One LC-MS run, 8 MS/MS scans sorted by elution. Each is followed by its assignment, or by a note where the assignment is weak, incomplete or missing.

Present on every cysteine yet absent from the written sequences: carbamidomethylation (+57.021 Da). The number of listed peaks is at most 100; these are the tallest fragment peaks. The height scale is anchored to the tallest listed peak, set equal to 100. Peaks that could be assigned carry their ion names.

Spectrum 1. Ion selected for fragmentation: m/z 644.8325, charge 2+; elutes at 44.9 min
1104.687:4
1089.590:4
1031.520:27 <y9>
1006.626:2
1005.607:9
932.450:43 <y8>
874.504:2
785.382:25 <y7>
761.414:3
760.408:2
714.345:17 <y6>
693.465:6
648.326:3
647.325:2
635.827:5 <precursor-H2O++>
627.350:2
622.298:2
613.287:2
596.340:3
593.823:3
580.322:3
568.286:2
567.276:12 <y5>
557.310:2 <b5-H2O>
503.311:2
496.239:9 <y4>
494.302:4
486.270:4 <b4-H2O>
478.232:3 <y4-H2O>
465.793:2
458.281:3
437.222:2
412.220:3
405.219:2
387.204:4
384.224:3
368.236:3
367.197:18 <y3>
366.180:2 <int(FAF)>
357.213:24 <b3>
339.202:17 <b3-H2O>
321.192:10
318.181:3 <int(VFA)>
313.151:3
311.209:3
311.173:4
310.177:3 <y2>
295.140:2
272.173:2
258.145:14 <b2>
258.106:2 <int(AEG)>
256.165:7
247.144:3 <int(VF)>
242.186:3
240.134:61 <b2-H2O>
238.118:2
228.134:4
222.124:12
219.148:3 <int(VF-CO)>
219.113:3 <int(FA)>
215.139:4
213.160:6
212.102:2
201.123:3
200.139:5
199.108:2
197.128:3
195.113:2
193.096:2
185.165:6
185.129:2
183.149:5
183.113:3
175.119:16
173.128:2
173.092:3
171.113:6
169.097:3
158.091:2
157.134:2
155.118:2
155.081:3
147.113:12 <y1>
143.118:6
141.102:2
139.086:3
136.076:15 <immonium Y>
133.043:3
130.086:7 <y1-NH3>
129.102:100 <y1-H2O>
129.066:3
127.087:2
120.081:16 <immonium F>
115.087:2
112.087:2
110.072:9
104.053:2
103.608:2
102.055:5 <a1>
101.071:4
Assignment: EKVFAFAEGYK (prob. 99%)
Modifications: none
Observed mass: 1287.650 Da

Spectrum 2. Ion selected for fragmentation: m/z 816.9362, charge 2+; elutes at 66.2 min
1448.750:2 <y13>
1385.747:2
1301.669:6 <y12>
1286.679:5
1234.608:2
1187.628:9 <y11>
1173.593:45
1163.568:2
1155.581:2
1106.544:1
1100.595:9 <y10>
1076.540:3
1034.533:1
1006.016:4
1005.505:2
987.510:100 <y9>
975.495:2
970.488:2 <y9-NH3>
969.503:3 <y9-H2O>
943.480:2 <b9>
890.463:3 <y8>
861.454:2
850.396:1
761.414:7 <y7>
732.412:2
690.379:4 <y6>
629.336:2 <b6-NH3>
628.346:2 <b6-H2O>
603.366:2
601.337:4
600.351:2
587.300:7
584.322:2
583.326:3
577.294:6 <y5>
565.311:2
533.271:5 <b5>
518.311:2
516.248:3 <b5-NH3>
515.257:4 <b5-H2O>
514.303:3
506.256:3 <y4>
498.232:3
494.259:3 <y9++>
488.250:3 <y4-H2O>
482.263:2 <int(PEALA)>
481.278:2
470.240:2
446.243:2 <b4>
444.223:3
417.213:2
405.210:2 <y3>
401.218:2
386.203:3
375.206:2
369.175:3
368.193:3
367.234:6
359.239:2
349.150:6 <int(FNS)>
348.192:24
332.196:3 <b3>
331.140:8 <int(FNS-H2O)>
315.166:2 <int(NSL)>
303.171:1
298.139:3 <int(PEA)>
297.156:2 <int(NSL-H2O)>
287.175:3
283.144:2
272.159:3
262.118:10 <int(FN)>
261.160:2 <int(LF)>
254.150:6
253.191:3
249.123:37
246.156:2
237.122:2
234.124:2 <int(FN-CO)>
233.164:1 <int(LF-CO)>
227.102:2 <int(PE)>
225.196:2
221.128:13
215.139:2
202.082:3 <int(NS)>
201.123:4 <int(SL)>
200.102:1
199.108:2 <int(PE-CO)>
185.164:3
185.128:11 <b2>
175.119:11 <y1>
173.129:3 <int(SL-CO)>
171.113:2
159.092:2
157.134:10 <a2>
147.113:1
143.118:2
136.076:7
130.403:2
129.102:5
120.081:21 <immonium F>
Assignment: ALFNSLPEALATTER (prob. 99%)
Modifications: none
Observed mass: 1631.858 Da

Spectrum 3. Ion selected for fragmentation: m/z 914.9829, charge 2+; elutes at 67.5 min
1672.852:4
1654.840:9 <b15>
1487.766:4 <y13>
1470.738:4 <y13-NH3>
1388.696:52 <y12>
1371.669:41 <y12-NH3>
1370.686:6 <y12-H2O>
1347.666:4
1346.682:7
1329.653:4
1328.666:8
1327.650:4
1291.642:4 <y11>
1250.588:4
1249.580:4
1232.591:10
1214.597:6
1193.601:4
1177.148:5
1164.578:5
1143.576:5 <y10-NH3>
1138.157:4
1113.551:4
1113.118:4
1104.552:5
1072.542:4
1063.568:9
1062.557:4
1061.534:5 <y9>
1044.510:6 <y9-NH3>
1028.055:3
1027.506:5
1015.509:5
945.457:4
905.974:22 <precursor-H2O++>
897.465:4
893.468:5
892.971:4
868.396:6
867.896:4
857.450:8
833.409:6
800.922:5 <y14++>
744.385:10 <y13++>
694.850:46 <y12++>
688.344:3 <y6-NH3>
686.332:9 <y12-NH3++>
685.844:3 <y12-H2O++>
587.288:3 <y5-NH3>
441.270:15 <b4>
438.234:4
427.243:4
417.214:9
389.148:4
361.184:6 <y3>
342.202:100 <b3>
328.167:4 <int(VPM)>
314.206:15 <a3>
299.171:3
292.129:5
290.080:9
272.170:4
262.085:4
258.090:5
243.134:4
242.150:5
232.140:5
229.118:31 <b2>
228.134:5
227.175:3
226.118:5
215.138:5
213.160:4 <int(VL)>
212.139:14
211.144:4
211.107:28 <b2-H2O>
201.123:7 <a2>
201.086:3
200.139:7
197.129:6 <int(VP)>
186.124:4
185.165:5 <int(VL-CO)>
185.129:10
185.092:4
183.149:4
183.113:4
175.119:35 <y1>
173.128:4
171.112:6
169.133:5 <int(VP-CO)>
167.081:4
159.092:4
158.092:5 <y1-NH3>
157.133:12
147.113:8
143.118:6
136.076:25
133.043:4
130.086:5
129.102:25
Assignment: [Acetyl]-SVLVPMVVEQTSRGER (prob. 99%)
Modifications: acetylation on the N-terminus
Observed mass: 1827.951 Da

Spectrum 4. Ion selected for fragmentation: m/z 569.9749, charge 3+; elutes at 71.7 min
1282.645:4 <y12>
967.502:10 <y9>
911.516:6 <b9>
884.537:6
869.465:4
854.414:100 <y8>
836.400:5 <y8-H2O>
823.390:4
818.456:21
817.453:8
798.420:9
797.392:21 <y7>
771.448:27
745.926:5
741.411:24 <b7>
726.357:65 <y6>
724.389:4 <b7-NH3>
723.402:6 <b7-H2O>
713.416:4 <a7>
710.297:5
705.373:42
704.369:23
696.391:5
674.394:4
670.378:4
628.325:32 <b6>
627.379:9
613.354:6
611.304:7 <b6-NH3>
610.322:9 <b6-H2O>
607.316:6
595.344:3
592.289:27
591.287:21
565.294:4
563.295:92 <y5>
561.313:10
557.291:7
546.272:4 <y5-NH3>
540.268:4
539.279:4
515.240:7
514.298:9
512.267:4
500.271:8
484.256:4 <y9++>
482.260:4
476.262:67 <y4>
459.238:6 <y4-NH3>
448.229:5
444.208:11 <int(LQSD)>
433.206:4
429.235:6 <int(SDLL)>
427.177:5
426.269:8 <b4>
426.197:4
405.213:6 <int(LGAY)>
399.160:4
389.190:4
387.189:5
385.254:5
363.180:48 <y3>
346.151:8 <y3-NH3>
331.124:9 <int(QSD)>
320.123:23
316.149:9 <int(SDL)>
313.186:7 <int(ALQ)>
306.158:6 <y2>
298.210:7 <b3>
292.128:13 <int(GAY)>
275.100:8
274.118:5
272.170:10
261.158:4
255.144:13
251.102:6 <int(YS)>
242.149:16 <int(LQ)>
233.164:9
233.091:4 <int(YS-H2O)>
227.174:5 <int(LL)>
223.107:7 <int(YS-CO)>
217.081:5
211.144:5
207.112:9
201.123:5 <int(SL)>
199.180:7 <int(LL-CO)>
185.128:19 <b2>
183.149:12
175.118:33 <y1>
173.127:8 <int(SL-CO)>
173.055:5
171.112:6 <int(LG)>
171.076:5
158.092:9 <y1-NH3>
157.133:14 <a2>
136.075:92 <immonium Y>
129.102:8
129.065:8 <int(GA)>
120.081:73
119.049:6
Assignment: IALQSDLLGAYSLGMR (prob. 50%) or IAIQSDLLGAYSLGMR (prob. 50%)
The sequence fits with Ile and with Leu.
Observed mass: 1706.903 Da
Likely co-fragmented peptide: DGFLLDGFPR [z=2] - 173.055 = b2 | 272.170 = y2 | 320.123 = b3 | 433.206 = b4 | 591.287 = y5 | 704.369 = y6 | 817.453 = y7

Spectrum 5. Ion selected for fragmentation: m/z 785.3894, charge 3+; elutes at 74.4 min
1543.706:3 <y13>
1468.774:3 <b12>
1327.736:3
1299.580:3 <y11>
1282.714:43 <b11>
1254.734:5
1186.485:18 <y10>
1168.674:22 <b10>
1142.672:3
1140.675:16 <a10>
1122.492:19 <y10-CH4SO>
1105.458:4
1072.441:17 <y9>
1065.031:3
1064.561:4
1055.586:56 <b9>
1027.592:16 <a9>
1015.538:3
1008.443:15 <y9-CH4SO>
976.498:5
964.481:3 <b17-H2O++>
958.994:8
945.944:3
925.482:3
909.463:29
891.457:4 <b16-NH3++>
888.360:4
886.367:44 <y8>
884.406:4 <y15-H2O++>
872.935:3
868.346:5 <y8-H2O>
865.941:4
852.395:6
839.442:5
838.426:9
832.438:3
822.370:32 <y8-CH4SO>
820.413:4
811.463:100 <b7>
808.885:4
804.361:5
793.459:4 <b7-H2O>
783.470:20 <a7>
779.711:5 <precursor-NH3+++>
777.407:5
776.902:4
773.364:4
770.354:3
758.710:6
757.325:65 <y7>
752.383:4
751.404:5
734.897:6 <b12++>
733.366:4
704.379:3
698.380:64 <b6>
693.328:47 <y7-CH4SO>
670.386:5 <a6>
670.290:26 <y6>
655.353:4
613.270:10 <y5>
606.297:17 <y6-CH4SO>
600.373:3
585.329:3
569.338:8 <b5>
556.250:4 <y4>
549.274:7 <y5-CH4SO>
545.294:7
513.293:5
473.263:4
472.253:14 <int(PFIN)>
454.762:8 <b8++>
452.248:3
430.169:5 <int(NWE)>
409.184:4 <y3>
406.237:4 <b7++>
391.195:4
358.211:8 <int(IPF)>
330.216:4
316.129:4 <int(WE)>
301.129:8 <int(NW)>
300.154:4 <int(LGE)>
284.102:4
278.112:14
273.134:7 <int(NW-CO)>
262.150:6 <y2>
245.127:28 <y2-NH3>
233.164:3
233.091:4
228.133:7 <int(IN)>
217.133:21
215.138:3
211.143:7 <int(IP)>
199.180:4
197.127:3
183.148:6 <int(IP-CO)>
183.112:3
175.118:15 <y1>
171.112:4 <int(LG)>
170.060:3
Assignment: RLLGEEIPFINWESGGFM[Oxidation]SR (prob. 99%)
Modifications: oxidation on M18
Source protein: Septum site-determining protein MinD (Moth_0542, Q2RL17)
Species: Moorella thermoacetica
Observed mass: 2353.146 Da

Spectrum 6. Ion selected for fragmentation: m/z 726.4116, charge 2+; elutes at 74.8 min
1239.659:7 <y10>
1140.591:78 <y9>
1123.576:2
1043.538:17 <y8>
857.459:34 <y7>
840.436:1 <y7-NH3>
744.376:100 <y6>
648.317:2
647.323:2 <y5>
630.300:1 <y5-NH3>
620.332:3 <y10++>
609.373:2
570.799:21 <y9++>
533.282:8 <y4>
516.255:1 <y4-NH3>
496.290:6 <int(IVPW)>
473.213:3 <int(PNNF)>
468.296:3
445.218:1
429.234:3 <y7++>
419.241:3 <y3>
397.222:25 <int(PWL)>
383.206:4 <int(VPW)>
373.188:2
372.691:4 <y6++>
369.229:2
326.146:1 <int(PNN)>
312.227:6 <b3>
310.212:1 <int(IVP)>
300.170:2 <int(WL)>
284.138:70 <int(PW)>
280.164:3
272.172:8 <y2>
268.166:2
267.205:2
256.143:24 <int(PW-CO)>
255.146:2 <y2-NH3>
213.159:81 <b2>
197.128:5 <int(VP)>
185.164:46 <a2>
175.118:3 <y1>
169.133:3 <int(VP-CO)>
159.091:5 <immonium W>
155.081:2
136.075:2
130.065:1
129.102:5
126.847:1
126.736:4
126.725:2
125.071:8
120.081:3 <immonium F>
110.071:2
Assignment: VIVPWLPNNFPR (prob. 99%)
Modifications: none
Observed mass: 1450.809 Da

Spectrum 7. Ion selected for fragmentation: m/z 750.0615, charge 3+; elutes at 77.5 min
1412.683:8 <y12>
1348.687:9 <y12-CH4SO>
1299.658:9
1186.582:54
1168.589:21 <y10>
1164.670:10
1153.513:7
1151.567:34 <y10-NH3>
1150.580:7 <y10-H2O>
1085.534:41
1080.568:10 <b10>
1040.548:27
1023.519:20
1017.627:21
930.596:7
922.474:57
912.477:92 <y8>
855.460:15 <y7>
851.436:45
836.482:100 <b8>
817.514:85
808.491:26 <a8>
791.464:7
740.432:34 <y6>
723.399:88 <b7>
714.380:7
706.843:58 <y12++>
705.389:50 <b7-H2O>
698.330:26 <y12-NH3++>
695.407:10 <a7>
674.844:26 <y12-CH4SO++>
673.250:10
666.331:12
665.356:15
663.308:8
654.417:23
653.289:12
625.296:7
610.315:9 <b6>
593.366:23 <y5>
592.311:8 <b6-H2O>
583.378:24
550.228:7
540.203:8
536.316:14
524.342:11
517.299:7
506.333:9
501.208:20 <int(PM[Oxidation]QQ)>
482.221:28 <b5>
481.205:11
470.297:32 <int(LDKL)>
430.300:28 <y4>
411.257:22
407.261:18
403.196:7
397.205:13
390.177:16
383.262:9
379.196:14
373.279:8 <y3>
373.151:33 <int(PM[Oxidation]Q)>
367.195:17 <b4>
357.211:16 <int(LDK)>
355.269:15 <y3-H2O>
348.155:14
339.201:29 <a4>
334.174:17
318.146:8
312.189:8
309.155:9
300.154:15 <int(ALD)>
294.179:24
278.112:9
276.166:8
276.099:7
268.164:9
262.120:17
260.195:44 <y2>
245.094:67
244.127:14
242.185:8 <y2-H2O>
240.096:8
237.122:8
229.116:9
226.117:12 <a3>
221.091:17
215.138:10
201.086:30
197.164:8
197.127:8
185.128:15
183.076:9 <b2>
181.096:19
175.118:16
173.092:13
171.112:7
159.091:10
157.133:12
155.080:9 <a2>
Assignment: [Gln->pyro-Glu]-QAALDKLLPM[Oxidation]QQGDFYGILK (prob. 99%)
Modifications: cyclisation to pyroglutamate on the N-terminus and oxidation on M10
Observed mass: 2247.163 Da
Likely co-fragmented peptide: YGIM[Oxidation]SIPTLVIFK [z=2] - 221.091 = b2 | 294.179 = y2 | 334.174 = b3 | 407.261 = y3 | 481.205 = b4 | 506.333 = y4 | 817.514 = y7 | 930.596 = y8 | 1017.627 = y9 | 1164.670 = y10

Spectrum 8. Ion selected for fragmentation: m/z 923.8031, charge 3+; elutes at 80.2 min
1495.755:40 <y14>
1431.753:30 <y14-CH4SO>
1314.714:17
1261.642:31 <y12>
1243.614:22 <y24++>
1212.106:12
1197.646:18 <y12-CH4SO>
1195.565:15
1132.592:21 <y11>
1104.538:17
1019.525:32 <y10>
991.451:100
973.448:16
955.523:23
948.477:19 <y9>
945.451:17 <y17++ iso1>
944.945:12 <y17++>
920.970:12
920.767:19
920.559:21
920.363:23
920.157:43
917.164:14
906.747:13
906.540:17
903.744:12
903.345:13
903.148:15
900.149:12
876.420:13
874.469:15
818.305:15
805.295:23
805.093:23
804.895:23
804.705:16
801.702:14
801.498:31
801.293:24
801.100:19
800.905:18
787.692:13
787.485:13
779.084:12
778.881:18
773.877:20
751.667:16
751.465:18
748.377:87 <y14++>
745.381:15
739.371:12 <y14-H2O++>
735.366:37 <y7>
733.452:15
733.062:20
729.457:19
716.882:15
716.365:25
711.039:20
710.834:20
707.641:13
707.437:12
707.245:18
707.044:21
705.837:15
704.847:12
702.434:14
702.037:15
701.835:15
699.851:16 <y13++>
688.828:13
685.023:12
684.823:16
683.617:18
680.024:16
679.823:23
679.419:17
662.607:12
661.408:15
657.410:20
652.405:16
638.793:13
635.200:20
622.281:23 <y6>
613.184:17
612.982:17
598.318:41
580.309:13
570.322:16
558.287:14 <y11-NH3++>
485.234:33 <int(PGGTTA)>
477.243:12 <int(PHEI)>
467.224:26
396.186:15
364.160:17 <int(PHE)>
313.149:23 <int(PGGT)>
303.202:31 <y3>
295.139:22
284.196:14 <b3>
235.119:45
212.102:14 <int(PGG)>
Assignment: AVLPGGTTAIFMDPHEIANVLGM[Oxidation]DGVK (prob. 90%)
Modifications: oxidation on M23
Observed mass: 2768.387 Da

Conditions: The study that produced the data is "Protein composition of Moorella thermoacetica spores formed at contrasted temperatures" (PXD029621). The sample was taken from Moorella thermoacetica ATCC 39073. Sample details: strain: ATCC 39073; material: spores; treatment: sporulation at 55 °C; medium: meat liver agar; extract: total spore protein extract. The proteins underwent trypsin digestion. The measurements used Exactive Plus as the mass spectrometer and HCD for fragmentation.